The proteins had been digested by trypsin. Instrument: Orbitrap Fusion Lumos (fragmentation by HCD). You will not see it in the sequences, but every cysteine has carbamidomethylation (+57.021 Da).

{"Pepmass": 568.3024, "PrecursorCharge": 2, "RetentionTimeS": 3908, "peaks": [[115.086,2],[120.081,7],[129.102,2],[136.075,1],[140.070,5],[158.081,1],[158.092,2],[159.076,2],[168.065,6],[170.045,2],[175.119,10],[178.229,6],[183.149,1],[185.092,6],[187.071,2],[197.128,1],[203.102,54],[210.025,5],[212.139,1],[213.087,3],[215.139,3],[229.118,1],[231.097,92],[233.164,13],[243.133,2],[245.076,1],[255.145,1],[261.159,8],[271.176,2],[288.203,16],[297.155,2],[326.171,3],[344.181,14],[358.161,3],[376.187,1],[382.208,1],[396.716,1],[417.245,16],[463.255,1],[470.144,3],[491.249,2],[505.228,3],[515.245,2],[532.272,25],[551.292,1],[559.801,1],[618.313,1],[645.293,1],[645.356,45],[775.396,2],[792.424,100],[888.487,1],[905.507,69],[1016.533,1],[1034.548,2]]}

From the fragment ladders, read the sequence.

A neutral mass of 1134.590 Da follows from the precursor at m/z 568.3024 with charge 2+.

y series, reading in from the C-terminus, initial value water plus a proton (19.018):
y1 175.119: +156.101 = R
y2 288.203: +113.084 = L/I
y3 417.245: +129.042 = E
y4 532.272: +115.027 = D
y5 645.356: +113.084 = L/I
y6 792.424: +147.068 = F
y7 905.507: +113.083 = L/I
y8 1034.548: +129.041 = E
Step from the last y ion to MH+: 101.05 = T

Stepping through the b ions from the N-terminus, beginning from a proton (1.007):
b2 231.097: +230.090 = maybe E + T, or M + V; order not shown
b3 344.181: +113.084 = L/I
b4 491.249: +147.068 = F

The peptide matched here is TEIFIDELR; its mass is calculated as 1134.592 Da. The mass differences alone cannot distinguish L from I.

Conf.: 0.99
Peak labels: 120.081 -> imm. F; 158.092 -> y1-NH3; 175.119 -> y1; 203.102 -> a2; 213.087 -> b2-H2O; 215.139 -> int. EI-CO; 229.118 -> int. ID; 231.097 -> b2; 233.164 -> int. IF-CO; 243.133 -> int. EI; 245.076 -> int. DE; 261.159 -> int. IF; 271.176 -> y2-NH3; 288.203 -> y2; 326.171 -> b3-H2O; 344.181 -> b3; 358.161 -> int. IDE; 376.187 -> int. FID; 396.716 -> y6^2; 417.245 -> y3; 463.255 -> a4; 491.249 -> b4; 505.228 -> int. FIDE; 515.245 -> y4-NH3; 532.272 -> y4; 645.356 -> y5; 775.396 -> y6-NH3; 792.424 -> y6; 888.487 -> y7-NH3; 905.507 -> y7; 1016.533 -> y8-H2O; 1034.548 -> y8